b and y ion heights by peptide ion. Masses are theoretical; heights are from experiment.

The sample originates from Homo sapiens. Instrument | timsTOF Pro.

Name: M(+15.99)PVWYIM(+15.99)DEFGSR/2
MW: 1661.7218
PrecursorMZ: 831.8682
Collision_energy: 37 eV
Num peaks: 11
245.095 397 b2
344.164 862 b3
466.241 630 y4
530.243 780 b4
595.283 137 y5
693.307 999 b5
710.310 137 y6
857.346 561 y7
970.430 643 y8
1133.493 807 y9
1319.573 410 y10

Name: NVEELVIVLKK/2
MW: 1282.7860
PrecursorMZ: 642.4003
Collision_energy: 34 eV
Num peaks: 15
214.119 666 b2
275.208 473 y2
343.161 612 b3
388.292 247 y3
472.204 537 b4
487.360 817 y4
585.288 107 b5
600.444 516 y5
684.356 870 b6
699.513 698 y6
797.440 311 b7
812.597 999 y7
896.509 290 b8
941.639 398 y8
1070.682 258 y9

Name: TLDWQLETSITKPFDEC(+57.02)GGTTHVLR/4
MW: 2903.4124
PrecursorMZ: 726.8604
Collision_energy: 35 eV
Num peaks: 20
215.139 524 b2
288.203 841 y2
330.166 544 b3
363.716 633 y6^2
387.271 129 y3
500.753 910 y9^2
524.330 594 y4
644.304 781 b5
726.426 524 y6
744.849 583 y13^2
783.447 761 y7
840.469 198 y8
859.420 653 y15^2
915.962 406 y16^2
959.478 277 y17^2
1010.002 524 y18^2
1074.510 999 b9
1074.523 554 y19^2
1131.065 603 y20^2
1488.690 435 y13

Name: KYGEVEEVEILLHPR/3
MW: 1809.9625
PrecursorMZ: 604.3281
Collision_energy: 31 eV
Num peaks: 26
205.119 36 y3^2
272.172 757 y2
318.203 779 y5^2
374.745 356 y6^2
409.231 729 y3
439.266 203 y7^2
478.230 85 b4
488.801 306 y8^2
522.315 999 y4
577.298 309 b5
617.843 444 y10^2
635.399 768 y5
667.377 178 y11^2
706.341 267 b6
748.483 839 y6
760.409 203 y13^2
835.383 373 b7
841.941 36 y14^2
877.525 277 y7
934.452 178 b8
976.594 85 y8
1063.494 245 b9
1105.636 185 y9
1176.578 142 b10
1234.679 36 y10
1289.662 36 b11

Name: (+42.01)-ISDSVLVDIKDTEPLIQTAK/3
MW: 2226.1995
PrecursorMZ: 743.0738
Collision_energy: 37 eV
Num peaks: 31
243.134 689 b2
319.198 474 y3
358.161 422 b3
385.742 999 y7^2
445.193 517 b4
447.256 612 y4
544.261 482 b5
560.340 465 y5
622.348 723 y11^2
657.345 517 b6
664.851 439 b12^2
673.424 327 y6
678.890 525 y12^2
729.372 353 b13^2
736.404 698 y13^2
756.414 517 b7
770.477 853 y7
785.938 956 y14^2
842.480 560 y15^2
871.441 810 b8
892.014 482 y16^2
899.520 284 y8
935.530 646 y17^2
984.525 551 b9
993.044 637 y18^2
1000.567 301 y9
1036.560 896 y19^2
1115.594 370 y10
1243.689 396 y11
1328.694 491 b12
1471.800 181 y13

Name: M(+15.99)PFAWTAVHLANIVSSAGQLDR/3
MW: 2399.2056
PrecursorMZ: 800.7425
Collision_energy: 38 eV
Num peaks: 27
392.164 726 b3
403.230 329 y3
463.201 783 b4
529.250 556 b9^2
531.289 636 y4
580.307 125 y11^2
585.792 863 b10^2
588.310 624 y5
615.826 726 y12^2
621.310 863 b11^2
649.280 284 b5
659.347 352 y6
678.332 579 b12^2
746.379 556 y7
790.431 726 y15^2
833.411 976 y8
876.474 885 y17^2
920.433 999 b8
932.480 488 y9
969.513 431 y18^2
1005.032 579 y19^2
1045.564 272 y10
1078.566 840 y20^2
1113.554 590 b21^2
1159.607 114 y11
1170.576 511 b10
1230.644 715 y12

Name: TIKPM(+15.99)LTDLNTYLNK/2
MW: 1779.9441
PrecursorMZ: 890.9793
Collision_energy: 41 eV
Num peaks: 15
261.156 999 y2
343.234 816 b3
374.240 760 y3
537.303 535 y4
638.351 816 y5
700.406 830 b6
752.394 619 y6
801.454 619 b7
865.478 155 y7
916.481 408 b8
1081.552 394 y9
1143.608 591 b10
1244.656 732 b11
1438.725 732 y12
1634.846 169 b14

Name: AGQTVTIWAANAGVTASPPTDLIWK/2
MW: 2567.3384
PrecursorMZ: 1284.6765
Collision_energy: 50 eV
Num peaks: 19
333.192 579 y2
446.276 946 y3
457.241 662 b5
558.288 105 b6
559.360 442 y4
671.372 568 b7
674.387 610 y5
775.435 116 y6
857.452 547 b8
872.488 463 y7
928.489 421 b9
969.540 999 y8
1056.572 673 y9
1127.609 273 y10
1184.606 652 b12
1228.657 526 y11
1340.696 126 b14
1384.747 368 y13
1569.827 221 y15

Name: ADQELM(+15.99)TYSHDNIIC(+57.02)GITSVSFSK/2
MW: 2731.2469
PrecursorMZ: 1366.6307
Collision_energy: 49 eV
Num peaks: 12
234.145 712 y2
381.213 479 y3
468.245 999 y4
567.314 602 y5
654.346 780 y6
755.393 465 y7
925.499 370 y9
968.403 137 b8
1085.530 370 y10
1307.521 479 b11
1425.741 506 y13
1647.732 616 b14